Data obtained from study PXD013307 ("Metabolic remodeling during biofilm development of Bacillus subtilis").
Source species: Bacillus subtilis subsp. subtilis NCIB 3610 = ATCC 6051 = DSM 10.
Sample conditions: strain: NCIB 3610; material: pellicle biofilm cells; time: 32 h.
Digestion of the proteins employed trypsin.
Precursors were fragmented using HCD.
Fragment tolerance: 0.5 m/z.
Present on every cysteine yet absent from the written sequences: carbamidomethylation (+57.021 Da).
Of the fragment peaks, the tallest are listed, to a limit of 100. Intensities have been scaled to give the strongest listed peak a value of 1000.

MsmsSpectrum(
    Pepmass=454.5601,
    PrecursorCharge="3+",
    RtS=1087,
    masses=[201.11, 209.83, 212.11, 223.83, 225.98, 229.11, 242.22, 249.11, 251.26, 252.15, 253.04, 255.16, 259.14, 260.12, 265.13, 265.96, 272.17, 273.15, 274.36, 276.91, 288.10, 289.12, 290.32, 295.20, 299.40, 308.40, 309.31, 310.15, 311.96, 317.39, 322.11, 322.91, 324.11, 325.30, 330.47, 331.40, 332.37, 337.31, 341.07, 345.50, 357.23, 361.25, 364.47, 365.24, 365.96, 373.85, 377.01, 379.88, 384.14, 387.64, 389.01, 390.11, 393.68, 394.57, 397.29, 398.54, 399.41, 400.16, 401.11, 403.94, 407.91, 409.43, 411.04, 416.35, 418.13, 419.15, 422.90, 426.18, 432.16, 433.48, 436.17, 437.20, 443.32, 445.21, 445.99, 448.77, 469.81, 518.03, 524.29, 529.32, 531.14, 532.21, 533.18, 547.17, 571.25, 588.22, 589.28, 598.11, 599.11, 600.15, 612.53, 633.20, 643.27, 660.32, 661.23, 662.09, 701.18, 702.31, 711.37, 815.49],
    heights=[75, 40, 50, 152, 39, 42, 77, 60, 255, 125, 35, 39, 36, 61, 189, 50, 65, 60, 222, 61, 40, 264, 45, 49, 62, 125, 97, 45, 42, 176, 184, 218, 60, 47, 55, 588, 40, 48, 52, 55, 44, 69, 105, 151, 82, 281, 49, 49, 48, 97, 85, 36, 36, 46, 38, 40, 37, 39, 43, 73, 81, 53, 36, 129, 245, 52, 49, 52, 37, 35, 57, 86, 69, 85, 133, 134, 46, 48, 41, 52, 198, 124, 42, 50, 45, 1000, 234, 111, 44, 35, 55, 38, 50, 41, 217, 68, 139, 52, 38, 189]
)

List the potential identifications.
HGGHGTNIGIENR (99%)

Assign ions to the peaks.
265.13 b6-H2O++, 274.36 b6++, 289.12 y2+, 322.11 b7-H2O++, 331.40 b7++, 387.64 b8++, 389.01 b4+, 416.35 b9++, 418.13 y3+, 419.15 y3+ isotope, 445.99 b5+, 448.77 precursor-H2O+++, 531.14 y4+, 547.17 b6+, 588.22 y5+, 589.28 y5+ isotope, 661.23 b7+, 662.09 b7+ isotope, 701.18 y6+, 702.31 y6+ isotope, 815.49 y7+

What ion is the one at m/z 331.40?
The peak at m/z 331.40 is the ion b7++, which here means the first 7 residues (HGGHGTN), charge 2+.

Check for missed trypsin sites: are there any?
No.

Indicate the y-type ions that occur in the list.
y2, y3, y4, y5, y6 and y7.

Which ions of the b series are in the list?
b4, b5, b6, b7, b8 and b9.